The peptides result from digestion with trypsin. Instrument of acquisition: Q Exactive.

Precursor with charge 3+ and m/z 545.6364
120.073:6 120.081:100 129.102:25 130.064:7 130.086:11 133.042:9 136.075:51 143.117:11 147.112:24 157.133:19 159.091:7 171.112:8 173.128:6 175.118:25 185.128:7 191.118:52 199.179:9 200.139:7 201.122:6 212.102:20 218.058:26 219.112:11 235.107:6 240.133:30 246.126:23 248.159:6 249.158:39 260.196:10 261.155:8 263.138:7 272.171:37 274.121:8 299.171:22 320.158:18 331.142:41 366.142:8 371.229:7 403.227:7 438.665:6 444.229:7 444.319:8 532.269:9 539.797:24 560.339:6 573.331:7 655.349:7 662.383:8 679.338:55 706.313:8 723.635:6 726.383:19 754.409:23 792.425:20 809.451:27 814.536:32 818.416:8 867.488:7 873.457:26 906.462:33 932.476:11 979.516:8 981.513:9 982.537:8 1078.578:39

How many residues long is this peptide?
It contains 14 residues.

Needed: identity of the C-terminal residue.
Lysine, written K.

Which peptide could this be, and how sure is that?
LGC[Carbamidomethyl]LLPNIEDHLLK
P(correct): 0.99

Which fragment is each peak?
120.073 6 ?
120.081 100 ?
129.102 25 y1-H2O
130.064 7 ?
130.086 11 y1-NH3
133.042 9 Imm-C(cam)
136.075 51 ?
143.117 11 a2
147.112 24 y1
157.133 19 ?
159.091 7 ?
171.112 8 b2
173.128 6 ?
175.118 25 ?
185.128 7 ?
191.118 52 ?
199.179 9 ?
200.139 7 ?
201.122 6 ?
212.102 20 ?
218.058 26 ?
219.112 11 ?
235.107 6 ?
240.133 30 ?
246.126 23 ?
248.159 6 ?
249.158 39 ?
260.196 10 y2
261.155 8 ?
263.138 7 ?
272.171 37 ?
274.121 8 ?
299.171 22 ?
320.158 18 ?
331.142 41 b3
366.142 8 ?
371.229 7 ?
403.227 7 ?
438.665 6 ?
444.229 7 b4
444.319 8 ?
532.269 9 ?
539.797 24 y9++
560.339 6 ?
573.331 7 ?
655.349 7 ?
662.383 8 ?
679.338 55 ?
706.313 8 internal PNIEDH
723.635 6 ?
726.383 19 ?
754.409 23 y6
792.425 20 ?
809.451 27 ?
814.536 32 ?
818.416 8 ?
867.488 7 y7
873.457 26 ?
906.462 33 ?
932.476 11 ?
979.516 8 ?
981.513 9 ?
982.537 8 ?
1078.578 39 y9